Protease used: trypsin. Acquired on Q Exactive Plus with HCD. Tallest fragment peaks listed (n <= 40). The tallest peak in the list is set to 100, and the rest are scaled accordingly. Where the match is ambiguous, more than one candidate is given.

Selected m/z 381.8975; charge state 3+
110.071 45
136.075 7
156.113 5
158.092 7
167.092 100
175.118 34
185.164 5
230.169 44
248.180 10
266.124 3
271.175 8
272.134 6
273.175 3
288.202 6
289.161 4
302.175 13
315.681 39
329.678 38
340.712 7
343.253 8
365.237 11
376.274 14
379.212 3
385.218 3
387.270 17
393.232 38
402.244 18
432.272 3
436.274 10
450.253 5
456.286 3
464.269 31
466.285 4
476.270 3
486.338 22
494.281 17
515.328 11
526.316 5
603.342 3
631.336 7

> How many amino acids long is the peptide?
It contains 7 residues.

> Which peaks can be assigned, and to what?
y1+ +R at 175.118 | y2+ +L at 288.202 | y3+ +V at 387.270 | y4+ +V at 486.338 | y5++ +H[+57.0215] at 340.712 | b1+ +[+229.1629]-Y at 393.232 | b2+ +A at 464.269 | b3++ +H[+57.0215] at 329.678 | b4++ +V at 379.212 | y1-NH3+ at 158.092 | y2-NH3+ at 271.175 | a1+ at 365.237 | a2+ at 436.274 | int(AH[+57.0215]) at 266.124 | immonium H at 110.071 | immonium Y at 136.075 | tag ion at 230.169

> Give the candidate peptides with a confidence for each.
[+229.1629]-YAH[+57.0215]VVLR (probable)

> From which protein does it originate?
Small ribosomal subunit protein uS13 (Rps18, P62270), residues 40 to 46 (shared; other genes: 1).